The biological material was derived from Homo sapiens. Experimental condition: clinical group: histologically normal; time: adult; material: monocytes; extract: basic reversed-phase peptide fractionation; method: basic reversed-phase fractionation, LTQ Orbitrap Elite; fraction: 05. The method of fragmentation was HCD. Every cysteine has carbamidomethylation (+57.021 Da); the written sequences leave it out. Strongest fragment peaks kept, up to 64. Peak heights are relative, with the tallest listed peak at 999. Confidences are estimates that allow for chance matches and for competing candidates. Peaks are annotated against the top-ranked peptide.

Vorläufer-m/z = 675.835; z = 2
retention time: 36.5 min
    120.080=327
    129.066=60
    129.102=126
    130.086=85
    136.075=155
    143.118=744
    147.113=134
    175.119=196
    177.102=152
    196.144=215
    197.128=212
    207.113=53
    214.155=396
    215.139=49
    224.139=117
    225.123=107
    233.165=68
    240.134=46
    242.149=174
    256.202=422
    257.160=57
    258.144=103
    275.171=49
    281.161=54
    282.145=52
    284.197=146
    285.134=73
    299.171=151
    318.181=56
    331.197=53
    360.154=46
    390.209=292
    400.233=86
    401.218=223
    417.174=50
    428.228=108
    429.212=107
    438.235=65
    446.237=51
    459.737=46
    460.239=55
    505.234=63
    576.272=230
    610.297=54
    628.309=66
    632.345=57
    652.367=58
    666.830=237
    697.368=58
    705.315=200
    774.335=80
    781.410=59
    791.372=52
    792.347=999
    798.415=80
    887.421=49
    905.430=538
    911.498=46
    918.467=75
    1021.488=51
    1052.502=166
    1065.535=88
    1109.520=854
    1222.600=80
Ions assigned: 175.119 = y1 +R; 390.209 = y3 +QS; 505.234 = y4 +D; 576.272 = y5 +A; 705.315 = y6 +E; 792.347 = y7 +S; 905.430 = y8 +I; 1052.502 = y9 +F; 1109.520 = y10 +G; 1222.600 = y11 +L; 242.149 = b2 +QL; 299.171 = b3 +G; 446.237 = b4 +F; 774.335 = y7-18; 887.421 = y8-18; 224.139 = b2-18; 225.123 = b2-17; 281.161 = b3-18; 282.145 = b3-17; 428.228 = b4-18; 429.212 = b4-17; 214.155 = a2; 666.830 = parent-18^2; 318.181 = int LGF; 120.080 = imm F
Proposed peptide: QLGFISEADQSR
Confidence: 99%
Molecular formula: C57H91N17O21
Monoisotopic mass: 1349.6575 Da
Share of listed intensity explained: 57%
Protein: Nuclear receptor-binding protein (NRBP1, Q9UHY1)
Protein positions: 495-506
Species: Homo sapiens
Observed mass: 1349.655 Da
Residues the ladder does not order: Q10-S11